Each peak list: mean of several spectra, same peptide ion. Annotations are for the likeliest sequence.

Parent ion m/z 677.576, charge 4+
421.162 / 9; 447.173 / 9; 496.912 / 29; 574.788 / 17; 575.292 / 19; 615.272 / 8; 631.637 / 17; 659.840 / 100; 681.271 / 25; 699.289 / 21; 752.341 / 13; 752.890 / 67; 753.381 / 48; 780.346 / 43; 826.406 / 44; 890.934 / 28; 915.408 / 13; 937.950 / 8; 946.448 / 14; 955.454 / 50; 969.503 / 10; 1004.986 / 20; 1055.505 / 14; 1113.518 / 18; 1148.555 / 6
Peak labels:
  574.788 y(9)++
  575.292 y(9)++ 13C
  659.840 y(11)++
  699.289 b(6)
  780.346 b(7)-H2O
  826.406 y(13)++
  890.934 y(14)++
  946.448 y(15)-H2O++
  955.454 y(15)++
  1004.986 y(16)++
  1055.505 y(17)++
Best match: AYTFDTVEEFWGLYDHVFRPSK
Estimated confidence: highly likely, 90%
Mods: none; Bond coverage: 7 of 21

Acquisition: This one is from Zea mays. Fragmented using CID.